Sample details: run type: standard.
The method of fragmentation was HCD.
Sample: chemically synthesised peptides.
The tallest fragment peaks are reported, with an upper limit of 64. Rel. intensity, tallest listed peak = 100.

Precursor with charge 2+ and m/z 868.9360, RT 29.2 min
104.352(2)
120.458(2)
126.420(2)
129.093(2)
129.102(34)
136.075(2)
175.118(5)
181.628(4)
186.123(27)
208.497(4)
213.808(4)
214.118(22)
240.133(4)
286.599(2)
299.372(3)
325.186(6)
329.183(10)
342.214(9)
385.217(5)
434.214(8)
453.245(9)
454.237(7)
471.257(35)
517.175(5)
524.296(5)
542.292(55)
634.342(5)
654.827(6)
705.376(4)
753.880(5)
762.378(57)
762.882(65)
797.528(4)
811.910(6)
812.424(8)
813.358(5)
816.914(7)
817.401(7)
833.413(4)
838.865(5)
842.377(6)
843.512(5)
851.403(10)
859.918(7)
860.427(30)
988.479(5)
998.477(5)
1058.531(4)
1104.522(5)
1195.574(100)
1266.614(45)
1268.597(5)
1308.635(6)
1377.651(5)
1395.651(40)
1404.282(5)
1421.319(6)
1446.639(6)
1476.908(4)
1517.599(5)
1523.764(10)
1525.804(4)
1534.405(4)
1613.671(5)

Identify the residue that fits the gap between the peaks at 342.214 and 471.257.
Spacing 129.043 -> glutamate (E), residue mass 129.043.

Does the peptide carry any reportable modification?
The answer is yes: carbamidomethylation on C13.

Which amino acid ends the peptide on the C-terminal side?
The residue is arginine (R).

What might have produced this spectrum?
NVKEAPTEYASIC[Carbamidomethyl]VR, probability 99%

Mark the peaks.
imm(Y) = 136.075; y1 = 175.118; a2 = 186.123; b2 = 214.118; b3-NH3 = 325.186; internal KEA = 329.183; b3 = 342.214; y3 = 434.214; b4-H2O = 453.245; b4-NH3 = 454.237; b4 = 471.257; b5 = 542.292; y5 = 634.342; y6 = 705.376; y13++ = 762.378; y13++ isotope = 762.882; y14++ = 811.910; y7-NH3 = 851.403; prec-H2O++ = 859.918; prec-NH3++ = 860.427; y10 = 1195.574; y11 = 1266.614; y12-H2O = 1377.651; y12 = 1395.651; b13-NH3 = 1446.639; y13 = 1523.764

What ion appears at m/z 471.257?
The peak at m/z 471.257 is b4: the first 4 residues (NVKE), charge 1+.

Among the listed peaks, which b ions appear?
b2, b3, b4 and b5.

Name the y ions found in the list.
y1, y3, y5, y6, y10, y11, y12, y13 and y14.

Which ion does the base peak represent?
The annotation at m/z 1195.574 is y10, which stands for the last 10 residues (PTEYASICVR), charge 1+.